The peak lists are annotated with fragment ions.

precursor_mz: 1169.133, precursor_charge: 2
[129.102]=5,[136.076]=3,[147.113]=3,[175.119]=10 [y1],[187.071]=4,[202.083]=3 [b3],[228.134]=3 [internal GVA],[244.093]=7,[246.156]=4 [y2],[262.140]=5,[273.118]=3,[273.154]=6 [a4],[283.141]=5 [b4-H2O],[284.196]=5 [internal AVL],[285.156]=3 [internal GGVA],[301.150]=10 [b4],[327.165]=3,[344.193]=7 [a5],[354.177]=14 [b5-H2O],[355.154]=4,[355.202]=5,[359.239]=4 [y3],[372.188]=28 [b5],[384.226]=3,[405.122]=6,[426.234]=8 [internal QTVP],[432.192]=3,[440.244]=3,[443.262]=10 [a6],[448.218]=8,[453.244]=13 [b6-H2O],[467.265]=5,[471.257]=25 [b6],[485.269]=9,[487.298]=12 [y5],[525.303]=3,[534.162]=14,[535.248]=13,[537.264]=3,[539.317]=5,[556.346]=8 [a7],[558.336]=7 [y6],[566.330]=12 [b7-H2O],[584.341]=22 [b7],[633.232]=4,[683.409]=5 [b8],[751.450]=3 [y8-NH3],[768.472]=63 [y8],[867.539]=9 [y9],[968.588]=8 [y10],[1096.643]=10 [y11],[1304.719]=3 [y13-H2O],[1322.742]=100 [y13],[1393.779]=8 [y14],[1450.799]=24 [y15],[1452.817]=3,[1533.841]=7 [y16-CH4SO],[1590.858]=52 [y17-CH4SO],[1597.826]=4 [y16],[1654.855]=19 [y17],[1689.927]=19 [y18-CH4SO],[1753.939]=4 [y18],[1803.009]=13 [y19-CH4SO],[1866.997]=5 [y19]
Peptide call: SGGVAVLVGM(+15.99)GAPEQTVPLAGALAR
Posterior probability: 0.99
Lower-ranked matches: none
Calculated mass: 2336.2522 Da | Share of listed intensity explained: 82% | Bond coverage: 19 of 24 | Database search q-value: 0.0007 | Precursor neutral mass: 2336.251 Da | Order not fixed by the main ion series: S1-G3, P13-E14, P18-L19, G21-A22

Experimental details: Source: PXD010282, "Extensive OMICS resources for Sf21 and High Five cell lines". The study covers Spodoptera frugiperda and Trichoplusia ni. Sample conditions: strain: Sf21; material: cells; extract: tryptic peptides, high pH reversed-phase prefractionated; method: MaxQuant Andromeda peak list, HCD FTMS. Protein cleavage by trypsin. Fragment peaks have been charge-reduced to 1+ wherever their charge could be determined.